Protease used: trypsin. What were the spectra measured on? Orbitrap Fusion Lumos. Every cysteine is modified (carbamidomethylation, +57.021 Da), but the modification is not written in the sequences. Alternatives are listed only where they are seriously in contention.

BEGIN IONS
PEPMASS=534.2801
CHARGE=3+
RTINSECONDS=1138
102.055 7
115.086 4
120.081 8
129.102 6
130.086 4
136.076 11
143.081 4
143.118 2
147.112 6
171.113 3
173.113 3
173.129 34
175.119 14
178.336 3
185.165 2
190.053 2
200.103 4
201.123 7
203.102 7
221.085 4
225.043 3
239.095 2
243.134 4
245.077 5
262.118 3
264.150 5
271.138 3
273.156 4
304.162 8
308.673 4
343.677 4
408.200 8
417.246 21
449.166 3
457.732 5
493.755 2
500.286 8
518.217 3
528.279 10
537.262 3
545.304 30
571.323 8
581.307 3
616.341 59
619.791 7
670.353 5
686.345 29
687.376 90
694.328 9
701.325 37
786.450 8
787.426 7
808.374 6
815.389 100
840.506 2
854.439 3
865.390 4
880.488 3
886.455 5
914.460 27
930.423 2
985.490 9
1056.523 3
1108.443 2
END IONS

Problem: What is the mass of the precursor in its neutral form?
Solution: The m/z less the proton mass (1.00728), all multiplied by 3, is 1599.818 Da.

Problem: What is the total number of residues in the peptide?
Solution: Number of residues: 14.

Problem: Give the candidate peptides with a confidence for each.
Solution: TRLEADEVAAQLER
Assignment confidence: 0.99

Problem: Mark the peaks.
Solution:
- y1, 175.119
- y2, 304.162
- y3, 417.246
- y4, 545.304
- y4++, 273.156
- y5, 616.341
- y5++, 308.673
- y6, 687.376
- y7, 786.450
- b4, 500.286
- b5, 571.323
- b6, 686.345
- b6++, 343.677
- b7, 815.389
- b7++, 408.200
- b8, 914.460
- b8++, 457.732
- b9, 985.490
- b10, 1056.523
- y4-H2O++, 264.150
- y6-NH3, 670.353
- p-H2O+++, 528.279
- internal AA-CO, 115.086
- internal AA, 143.081
- internal VA-CO, 143.118
- internal VA, 171.113
- internal AQ, 200.103
- internal LE, 243.134
- internal DE, 245.077
- internal AAQ, 271.138
- E immonium, 102.055

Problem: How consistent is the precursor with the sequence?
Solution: By calculation the m/z is 534.2812, which means an error of -2.0 ppm.

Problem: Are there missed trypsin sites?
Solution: n = 1; after R2.

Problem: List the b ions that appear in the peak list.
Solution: b4, b5, b6, b7, b8, b9 and b10.